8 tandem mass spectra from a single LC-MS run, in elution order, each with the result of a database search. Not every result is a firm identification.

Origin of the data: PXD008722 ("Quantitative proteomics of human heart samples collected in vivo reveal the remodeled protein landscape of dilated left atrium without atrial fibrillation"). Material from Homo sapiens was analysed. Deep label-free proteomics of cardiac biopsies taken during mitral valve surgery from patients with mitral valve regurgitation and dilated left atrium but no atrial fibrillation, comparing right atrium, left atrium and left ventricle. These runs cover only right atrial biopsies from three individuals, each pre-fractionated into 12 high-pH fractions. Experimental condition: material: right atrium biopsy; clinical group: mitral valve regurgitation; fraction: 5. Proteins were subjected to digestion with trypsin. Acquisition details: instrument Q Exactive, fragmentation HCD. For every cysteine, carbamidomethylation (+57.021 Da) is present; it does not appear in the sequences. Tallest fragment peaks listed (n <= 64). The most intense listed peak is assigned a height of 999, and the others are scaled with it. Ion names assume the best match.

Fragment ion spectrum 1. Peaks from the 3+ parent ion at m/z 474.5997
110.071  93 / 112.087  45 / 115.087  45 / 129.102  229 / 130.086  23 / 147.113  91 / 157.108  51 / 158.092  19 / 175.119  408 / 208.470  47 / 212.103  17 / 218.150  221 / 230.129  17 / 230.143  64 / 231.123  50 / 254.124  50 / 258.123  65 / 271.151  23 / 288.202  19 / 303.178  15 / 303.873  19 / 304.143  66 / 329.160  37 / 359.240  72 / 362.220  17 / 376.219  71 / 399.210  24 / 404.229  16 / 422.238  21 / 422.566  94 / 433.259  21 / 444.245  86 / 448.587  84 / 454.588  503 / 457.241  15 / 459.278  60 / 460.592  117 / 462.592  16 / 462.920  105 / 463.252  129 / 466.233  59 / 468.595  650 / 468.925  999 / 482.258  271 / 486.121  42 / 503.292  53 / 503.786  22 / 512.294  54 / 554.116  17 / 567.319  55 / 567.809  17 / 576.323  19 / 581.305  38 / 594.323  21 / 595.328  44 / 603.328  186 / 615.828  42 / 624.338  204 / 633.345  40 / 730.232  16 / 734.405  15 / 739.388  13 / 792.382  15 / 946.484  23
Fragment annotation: parent-NH3 3+ at 468.925, parent-H2O 3+ at 468.595, y1 at 175.119, b8 2+ at 482.258, b10 2+ at 624.338, b6 2+ at 376.219, y3 2+ at 230.143, y3 at 459.278, y9-H2O 2+ at 567.319, y8 2+ at 512.294, y8-H2O 2+ at 503.292, y1-H2O at 157.108, b2-NH3 at 254.124, immonium R-NH3 at 112.087, b5 at 595.328, b10-NH3 2+ at 615.828, b3 at 399.210, b8-NH3 at 946.484, b2 at 271.151, y9 2+ at 576.323, y1-NH3 at 158.092, y9-NH3 2+ at 567.809, b6-NH3 at 734.405
Top candidate: NRQPVRPDQRR (confidence 0.99)
Elemental formula: C57H100N26O17; Bond coverage: 6 of 10; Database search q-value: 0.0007; Organism: Homo sapiens; Observed mass: 1420.777 Da

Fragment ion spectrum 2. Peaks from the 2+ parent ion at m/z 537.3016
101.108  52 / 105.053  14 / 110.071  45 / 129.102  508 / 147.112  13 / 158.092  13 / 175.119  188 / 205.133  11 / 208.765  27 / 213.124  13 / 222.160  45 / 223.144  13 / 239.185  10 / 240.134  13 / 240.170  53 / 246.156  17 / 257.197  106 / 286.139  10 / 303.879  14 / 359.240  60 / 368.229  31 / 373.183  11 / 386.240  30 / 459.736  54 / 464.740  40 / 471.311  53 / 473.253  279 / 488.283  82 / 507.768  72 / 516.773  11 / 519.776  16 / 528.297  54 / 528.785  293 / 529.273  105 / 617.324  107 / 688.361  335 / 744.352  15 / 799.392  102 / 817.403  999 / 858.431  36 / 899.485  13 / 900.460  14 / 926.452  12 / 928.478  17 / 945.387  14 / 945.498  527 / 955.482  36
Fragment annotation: y7 at 817.403, y8 at 945.498, y6 at 688.361, parent-NH3 2+ at 528.785, y8 2+ at 473.253, y1 at 175.119, y5 at 617.324, b2 at 257.197, y7-H2O at 799.392, y4 at 488.283, y3 at 359.240, parent-H2O 2+ at 528.297, b2-NH3 at 240.170, a1 at 101.108, y8-NH3 2+ at 464.740, b3-H2O at 368.229, b3 at 386.240, y2 at 246.156, y8-NH3 at 928.478, y1-NH3 at 158.092, b8 at 899.485, b2-H2O at 239.185
Top candidate: KKEAEELAR (confidence 0.99)
Elemental formula: C45H80N14O16; Bond coverage: 8 of 8; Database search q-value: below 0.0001; Organism: Homo sapiens; Observed mass: 1072.589 Da

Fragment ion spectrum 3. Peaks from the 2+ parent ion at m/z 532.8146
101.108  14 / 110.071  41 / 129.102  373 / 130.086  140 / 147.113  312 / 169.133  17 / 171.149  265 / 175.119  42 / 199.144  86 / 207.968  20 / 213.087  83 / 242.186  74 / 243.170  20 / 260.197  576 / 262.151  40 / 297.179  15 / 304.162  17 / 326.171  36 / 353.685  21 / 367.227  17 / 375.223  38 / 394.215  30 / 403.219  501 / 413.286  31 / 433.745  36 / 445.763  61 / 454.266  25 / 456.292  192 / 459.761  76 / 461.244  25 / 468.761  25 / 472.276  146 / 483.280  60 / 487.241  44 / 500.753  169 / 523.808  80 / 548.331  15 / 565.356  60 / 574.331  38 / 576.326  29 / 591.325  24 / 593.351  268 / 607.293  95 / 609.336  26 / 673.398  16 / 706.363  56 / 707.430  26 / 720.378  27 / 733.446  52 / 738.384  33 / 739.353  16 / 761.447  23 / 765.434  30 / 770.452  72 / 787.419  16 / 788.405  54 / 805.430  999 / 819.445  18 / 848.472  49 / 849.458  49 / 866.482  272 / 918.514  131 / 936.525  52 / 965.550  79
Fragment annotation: b7 at 805.430, y2 at 260.197, b7 2+ at 403.219, y1-H2O at 129.102, y1 at 147.113, y7 at 866.482, b5 at 593.351, a2 at 171.149, b4 at 456.292, y4 at 472.276, y1-NH3 at 130.086, b8 at 918.514, b2 at 199.144, internal-PD at 213.087, parent-H2O 2+ at 523.808, y8 at 965.550, b8 2+ at 459.761, y2-H2O at 242.186, y8 2+ at 483.280, a5 at 565.356, b7-NH3 at 788.405, y7-NH3 at 849.458, y7-H2O at 848.472, immonium H at 110.071, y3 at 375.223, internal-PDL at 326.171, y7 2+ at 433.745, b7-H2O 2+ at 394.215, y6 at 765.434, b5-NH3 at 576.326, y5 at 609.336, y4-H2O at 454.266, y5-H2O at 591.325, y2-NH3 at 243.170, b7-H2O at 787.419, b5 2+ at 297.179, immonium K at 101.108
Top candidate: VVTRHPDLK (confidence 0.99)
Elemental formula: C47H81N15O13; Bond coverage: 8 of 8; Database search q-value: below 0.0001; Organism: Homo sapiens; Observed mass: 1063.615 Da

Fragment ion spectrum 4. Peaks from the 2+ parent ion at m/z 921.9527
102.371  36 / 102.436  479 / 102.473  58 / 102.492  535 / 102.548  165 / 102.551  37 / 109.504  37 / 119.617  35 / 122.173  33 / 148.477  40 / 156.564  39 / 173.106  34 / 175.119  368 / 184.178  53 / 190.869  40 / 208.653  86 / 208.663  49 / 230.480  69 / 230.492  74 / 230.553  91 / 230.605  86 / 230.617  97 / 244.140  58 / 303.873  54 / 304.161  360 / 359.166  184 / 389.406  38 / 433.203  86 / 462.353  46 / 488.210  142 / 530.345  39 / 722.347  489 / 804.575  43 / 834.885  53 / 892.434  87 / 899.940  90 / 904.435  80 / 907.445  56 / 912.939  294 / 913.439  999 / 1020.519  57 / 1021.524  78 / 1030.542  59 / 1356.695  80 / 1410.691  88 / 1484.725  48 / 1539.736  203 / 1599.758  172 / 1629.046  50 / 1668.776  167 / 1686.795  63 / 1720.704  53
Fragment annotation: parent-NH3 2+ at 913.439, y1 at 175.119, y2 at 304.161, parent-H2O 2+ at 912.939, b13 at 1539.736, b3 at 359.166, y13 at 1599.758, b14 at 1668.776, b4 at 488.210, b12 at 1410.691, y3 at 433.203, b2 at 244.140, b14 2+ at 834.885, y12 at 1484.725
Top candidate: SRDEVTSHQKLEEER (confidence 0.90)
Elemental formula: C74H123N25O30; Bond coverage: 6 of 14; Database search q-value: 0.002; Organism: Homo sapiens; Observed mass: 1841.891 Da

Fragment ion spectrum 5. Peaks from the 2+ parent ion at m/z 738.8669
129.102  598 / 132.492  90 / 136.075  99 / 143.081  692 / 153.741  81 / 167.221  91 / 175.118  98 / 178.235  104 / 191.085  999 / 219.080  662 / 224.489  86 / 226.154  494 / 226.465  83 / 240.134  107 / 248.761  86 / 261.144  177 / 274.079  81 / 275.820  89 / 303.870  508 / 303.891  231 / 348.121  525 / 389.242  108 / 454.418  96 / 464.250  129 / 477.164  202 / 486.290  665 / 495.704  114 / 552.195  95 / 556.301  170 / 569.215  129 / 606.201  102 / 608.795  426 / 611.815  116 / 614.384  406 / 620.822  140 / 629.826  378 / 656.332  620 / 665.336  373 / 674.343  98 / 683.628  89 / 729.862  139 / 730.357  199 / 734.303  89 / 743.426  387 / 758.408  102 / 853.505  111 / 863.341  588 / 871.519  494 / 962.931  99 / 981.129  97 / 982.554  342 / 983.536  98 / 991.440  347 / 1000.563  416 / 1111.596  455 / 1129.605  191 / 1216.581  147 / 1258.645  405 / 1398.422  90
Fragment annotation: a2 at 191.085, y4 at 486.290, b2 at 219.080, b11-H2O 2+ at 656.332, b7 at 863.341, b3 at 348.121, internal-KP at 226.154, y7 at 871.519, y9-H2O at 1111.596, b10 2+ at 608.795, y8 at 1000.563, y5 at 614.384, y10 at 1258.645, y6 at 743.426, y10 2+ at 629.826, b11 2+ at 665.336, b8 at 991.440, y8-H2O at 982.554, b4 at 477.164, parent-H2O 2+ 13C at 730.357, y9 at 1129.605, y2 at 261.144, y9-H2O 2+ at 556.301, b10 at 1216.581, y10-H2O 2+ at 620.822, parent-H2O 2+ at 729.862, y7-H2O at 853.505, y3 at 389.242, b5 at 606.201, y8-NH3 at 983.536, b6 at 734.303
Top candidate: SMEEEKEKPKLE (confidence 0.99)
Elemental formula: C62H105N15O24S; Bond coverage: 10 of 11; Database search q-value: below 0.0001; Organism: Homo sapiens; Observed mass: 1475.719 Da

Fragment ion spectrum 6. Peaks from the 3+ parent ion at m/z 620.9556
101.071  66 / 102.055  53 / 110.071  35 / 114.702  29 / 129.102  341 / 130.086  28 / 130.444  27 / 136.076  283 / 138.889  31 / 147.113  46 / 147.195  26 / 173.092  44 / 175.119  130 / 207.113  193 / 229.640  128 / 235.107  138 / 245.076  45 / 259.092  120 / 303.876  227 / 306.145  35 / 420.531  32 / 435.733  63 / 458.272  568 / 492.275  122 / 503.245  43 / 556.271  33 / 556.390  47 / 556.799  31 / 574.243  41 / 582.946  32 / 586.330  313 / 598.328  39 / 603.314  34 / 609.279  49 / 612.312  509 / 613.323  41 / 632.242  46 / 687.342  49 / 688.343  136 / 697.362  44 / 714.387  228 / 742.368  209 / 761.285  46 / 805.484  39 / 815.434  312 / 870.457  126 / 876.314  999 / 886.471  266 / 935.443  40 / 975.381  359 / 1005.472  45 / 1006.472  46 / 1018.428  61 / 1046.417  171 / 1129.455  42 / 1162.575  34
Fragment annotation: b7 at 876.314, y4 at 458.272, b8 at 975.381, y5 at 586.330, y7 at 815.434, y8 at 886.471, y6 at 714.387, b9 at 1046.417, y1 at 175.119, y4 2+ at 229.640, internal-EE at 259.092, immonium Q at 101.071, a9 at 1018.428, immonium E at 102.055, b5 at 632.242, b6 at 761.285, internal-ED at 245.076, y6-NH3 at 697.362, internal-AT at 173.092, b10-H2O at 1129.455
Top candidate: RGCEEEDVATQQPVSR (confidence 0.99)
Elemental formula: C73H121N25O30S; Bond coverage: 9 of 15; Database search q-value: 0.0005; Organism: Homo sapiens; Observed mass: 1859.845 Da

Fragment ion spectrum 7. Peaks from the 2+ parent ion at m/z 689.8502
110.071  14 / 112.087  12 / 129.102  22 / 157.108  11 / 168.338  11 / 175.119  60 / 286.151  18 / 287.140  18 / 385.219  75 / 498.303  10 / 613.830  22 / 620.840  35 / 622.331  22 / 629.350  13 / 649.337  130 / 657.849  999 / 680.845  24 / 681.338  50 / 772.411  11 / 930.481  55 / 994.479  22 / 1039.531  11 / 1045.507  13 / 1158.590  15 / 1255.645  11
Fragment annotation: parent-CH4SO 2+ at 657.849, b3 at 385.219, y1 at 175.119, y8-CH4SO at 930.481, parent-NH3 2+ at 681.338, parent-H2O 2+ at 680.845, y8 at 994.479, y10-CH4SO at 1158.590, y9-CH4SO at 1045.507, immonium R-NH3 at 112.087, b9-CH4SO at 1039.531, y1-H2O at 157.108, b4 at 498.303
Top candidate: RLDLMM[Oxidation]NVNTR (confidence 0.80); RLDLM[Oxidation]MNVNTR (confidence 0.10)
Organism: Homo sapiens; Observed mass: 1377.686 Da

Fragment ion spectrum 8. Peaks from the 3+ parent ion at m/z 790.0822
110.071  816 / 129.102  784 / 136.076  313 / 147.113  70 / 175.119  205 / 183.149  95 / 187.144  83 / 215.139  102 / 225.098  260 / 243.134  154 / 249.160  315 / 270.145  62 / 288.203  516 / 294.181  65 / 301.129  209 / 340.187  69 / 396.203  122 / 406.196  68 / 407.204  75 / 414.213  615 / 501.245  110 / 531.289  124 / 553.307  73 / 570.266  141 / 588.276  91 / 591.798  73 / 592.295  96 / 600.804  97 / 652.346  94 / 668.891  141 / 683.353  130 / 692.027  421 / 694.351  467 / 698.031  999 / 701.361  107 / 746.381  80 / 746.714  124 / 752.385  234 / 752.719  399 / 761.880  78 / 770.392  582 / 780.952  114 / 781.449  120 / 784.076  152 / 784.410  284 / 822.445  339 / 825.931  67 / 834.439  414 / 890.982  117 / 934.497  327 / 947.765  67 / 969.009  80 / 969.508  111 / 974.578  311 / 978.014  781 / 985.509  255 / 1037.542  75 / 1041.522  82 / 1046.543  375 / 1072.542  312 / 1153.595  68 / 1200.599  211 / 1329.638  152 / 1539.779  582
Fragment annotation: y17 3+ at 698.031, immonium H at 110.071, y16 2+ at 978.014, b3 at 414.213, y12 2+ at 770.392, y12 at 1539.779, y2 at 288.203, y5 at 694.351, y13 2+ at 834.439, y18 3+ 13C at 752.719, y17 2+ at 1046.543, y6 at 822.445, y15 2+ at 934.497, a2 at 249.160, immonium Y at 136.076, y8 at 1072.542, parent-NH3 3+ at 784.410, internal-HS at 225.098, y7 at 985.509, y18 3+ at 752.385, y9 at 1200.599, internal-YH at 301.129, y1 at 175.119, internal-LE at 243.134, y10 at 1329.638, parent-H2O 3+ at 784.076, b5-H2O at 570.266, b6-H2O at 683.353, y4 at 531.289, b3-H2O at 396.203, y14 2+ at 890.982, y16-NH3 2+ at 969.508, b4 at 501.245, b6 at 701.361, internal-LE-CO at 215.139, y9 2+ at 600.804, y9-NH3 2+ at 592.295, y16 3+ at 652.346, b5 at 588.276, y16-H2O 2+ at 969.009, y12-NH3 2+ at 761.880, y17-H2O 2+ at 1037.542, y9-H2O 2+ at 591.798, internal-PLE at 340.187, y13-NH3 2+ at 825.931
Top candidate: IYHSSIKPLEQSYKYNELR (confidence 0.99)
Elemental formula: C108H166N28O32; Bond coverage: 16 of 18; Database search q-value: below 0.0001; Organism: Homo sapiens; Observed mass: 2367.225 Da